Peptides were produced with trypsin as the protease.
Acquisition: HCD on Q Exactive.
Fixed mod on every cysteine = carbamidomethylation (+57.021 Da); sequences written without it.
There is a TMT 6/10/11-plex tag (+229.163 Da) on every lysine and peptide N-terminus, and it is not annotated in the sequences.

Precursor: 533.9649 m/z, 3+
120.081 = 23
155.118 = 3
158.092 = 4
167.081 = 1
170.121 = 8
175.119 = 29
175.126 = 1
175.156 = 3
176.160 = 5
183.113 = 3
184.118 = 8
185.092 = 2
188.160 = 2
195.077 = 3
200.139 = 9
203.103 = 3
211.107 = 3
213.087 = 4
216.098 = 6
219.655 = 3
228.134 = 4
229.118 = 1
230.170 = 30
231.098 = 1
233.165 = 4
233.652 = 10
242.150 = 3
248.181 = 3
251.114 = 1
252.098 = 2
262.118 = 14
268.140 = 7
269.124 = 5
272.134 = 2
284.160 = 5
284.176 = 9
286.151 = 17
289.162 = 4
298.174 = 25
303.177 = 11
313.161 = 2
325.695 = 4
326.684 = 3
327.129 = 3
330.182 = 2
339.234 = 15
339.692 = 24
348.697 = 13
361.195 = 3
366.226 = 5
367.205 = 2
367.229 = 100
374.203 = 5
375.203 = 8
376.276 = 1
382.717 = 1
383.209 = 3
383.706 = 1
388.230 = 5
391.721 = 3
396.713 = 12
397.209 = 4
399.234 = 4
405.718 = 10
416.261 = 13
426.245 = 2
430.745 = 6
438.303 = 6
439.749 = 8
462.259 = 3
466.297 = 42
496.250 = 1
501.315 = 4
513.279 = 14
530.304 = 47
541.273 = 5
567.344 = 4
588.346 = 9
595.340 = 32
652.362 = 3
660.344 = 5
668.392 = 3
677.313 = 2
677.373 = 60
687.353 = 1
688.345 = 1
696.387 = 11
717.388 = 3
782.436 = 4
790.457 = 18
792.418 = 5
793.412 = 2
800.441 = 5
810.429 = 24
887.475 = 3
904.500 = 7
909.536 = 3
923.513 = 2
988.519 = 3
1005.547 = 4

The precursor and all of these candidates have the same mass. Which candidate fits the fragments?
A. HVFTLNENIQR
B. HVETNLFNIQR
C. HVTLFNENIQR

Answer: B
Matches (b and y ions) = 9 for A, 20 for B and 11 for C.

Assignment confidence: confident, 99%
Marked peaks: [(175.12, "y1"), (303.18, "y2"), (416.26, "y3"), (530.30, "y4"), (677.37, "y5"), (790.46, "y6"), (904.50, "y7"), (1005.55, "y8"), (367.23, "b1"), (184.12, "b1(2+)"), (466.30, "b2"), (233.65, "b2(2+)"), (595.34, "b3"), (298.17, "b3(2+)"), (696.39, "b4"), (348.70, "b4(2+)"), (810.43, "b5"), (405.72, "b5(2+)"), (923.51, "b6"), (462.26, "b6(2+)"), (158.09, "y1-NH3"), (286.15, "y2-NH3"), (399.23, "y3-NH3"), (513.28, "y4-NH3"), (660.34, "y5-NH3"), (887.48, "y7-NH3"), (988.52, "y8-NH3"), (339.69, "b4-H2O(2+)"), (792.42, "b5-H2O"), (396.71, "b5-H2O(2+)"), (397.21, "b5-NH3(2+)"), (339.23, "a1"), (438.30, "a2"), (567.34, "a3"), (668.39, "a4"), (782.44, "a5"), (800.44, "precursor(2+)"), (200.14, "internal-NL-CO"), (203.10, "internal-ET-CO"), (211.11, "internal-VE-H2O"), (213.09, "internal-ET-H2O"), (216.10, "internal-TN"), (228.13, "internal-NL"), (229.12, "internal-VE"), (231.10, "internal-ET"), (242.15, "internal-IQ"), (262.12, "internal-FN"), (375.20, "internal-NLF"), (120.08, "imm F"), (230.17, "intact tag")]